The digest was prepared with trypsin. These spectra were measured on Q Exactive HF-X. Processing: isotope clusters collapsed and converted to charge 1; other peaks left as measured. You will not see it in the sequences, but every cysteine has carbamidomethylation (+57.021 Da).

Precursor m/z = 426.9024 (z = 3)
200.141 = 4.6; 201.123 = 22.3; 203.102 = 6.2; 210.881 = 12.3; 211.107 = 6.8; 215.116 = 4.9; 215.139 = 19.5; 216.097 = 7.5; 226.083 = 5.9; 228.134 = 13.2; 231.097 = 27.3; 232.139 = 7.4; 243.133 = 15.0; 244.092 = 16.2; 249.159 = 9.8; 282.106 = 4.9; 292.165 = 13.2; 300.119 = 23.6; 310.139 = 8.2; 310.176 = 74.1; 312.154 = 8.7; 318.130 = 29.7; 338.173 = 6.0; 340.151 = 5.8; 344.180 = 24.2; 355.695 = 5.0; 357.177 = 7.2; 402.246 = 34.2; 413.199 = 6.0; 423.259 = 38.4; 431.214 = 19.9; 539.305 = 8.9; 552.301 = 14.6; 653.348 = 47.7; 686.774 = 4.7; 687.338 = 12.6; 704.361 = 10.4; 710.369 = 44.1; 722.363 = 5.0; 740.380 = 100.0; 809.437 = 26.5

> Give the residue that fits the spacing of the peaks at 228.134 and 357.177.
They sit 129.043 apart, and that matches glutamate (E) (residue mass 129.043).

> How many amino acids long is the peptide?
Residue count: 12.

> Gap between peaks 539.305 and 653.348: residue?
The gap equals 114.043 and corresponds to asparagine (N), which has a residue mass of 114.043.

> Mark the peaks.
232.139 y2 | 402.246 y4 | 539.305 y5 | 653.348 y6 | 710.369 y7 | 809.437 y8 | 228.134 b2 | 357.177 b3 | 215.116 y2-NH3 | 211.107 b2-NH3 | 340.151 b3-NH3 | 552.301 b5-NH3 | 200.141 a2 | 215.139 int EI-CO | 216.097 int NE-CO | 226.083 int NE-H2O | 243.133 int EI | 244.092 int NE

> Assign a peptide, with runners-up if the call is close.
LNEIVGNHGIGR [confident, 99%]